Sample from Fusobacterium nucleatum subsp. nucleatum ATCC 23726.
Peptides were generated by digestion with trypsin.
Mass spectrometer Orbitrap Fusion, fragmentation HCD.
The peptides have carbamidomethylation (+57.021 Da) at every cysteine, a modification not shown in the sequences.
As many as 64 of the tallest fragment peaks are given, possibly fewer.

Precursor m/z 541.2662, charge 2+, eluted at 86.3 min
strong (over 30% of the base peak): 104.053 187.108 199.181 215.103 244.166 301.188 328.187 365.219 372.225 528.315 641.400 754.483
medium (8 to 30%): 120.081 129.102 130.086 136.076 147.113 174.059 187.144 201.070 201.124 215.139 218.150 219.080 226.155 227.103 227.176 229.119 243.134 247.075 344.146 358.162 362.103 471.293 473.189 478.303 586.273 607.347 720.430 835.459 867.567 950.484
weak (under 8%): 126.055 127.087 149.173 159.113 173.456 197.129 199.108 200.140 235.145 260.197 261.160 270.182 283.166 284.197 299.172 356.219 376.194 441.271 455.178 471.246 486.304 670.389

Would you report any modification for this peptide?
No, there is none to report.

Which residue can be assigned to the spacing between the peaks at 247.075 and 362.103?
The gap equals 115.028 and corresponds to aspartate (D), which has a residue mass of 115.027.

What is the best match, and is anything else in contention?
MDDLEIFAK
Confidence: high, 99%

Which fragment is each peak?
- 147.113: y1
- 218.150: y2
- 365.219: y3
- 478.303: y4
- 607.347: y5
- 720.430: y6
- 835.459: y7
- 950.484: y8
- 247.075: b2
- 362.103: b3
- 129.102: y1-H2O
- 130.086: y1-NH3
- 200.140: y2-H2O
- 201.124: y2-NH3
- 219.080: a2
- 344.146: int DDL
- 356.219: int LEI
- 358.162: int DLE
- 471.246: int DLEI
- 473.189: int DDLE
- 104.053: Imm-M
- 120.081: Imm-F
Likely co-fragmented peptide: DVIILGVAGPK [z=2] - b2 215.103, y2 244.166, y3 301.188, b3 328.187, y4 372.225, b4 441.271, y5 471.293, y6 528.315, y7 641.400, y8 754.483, y9 867.567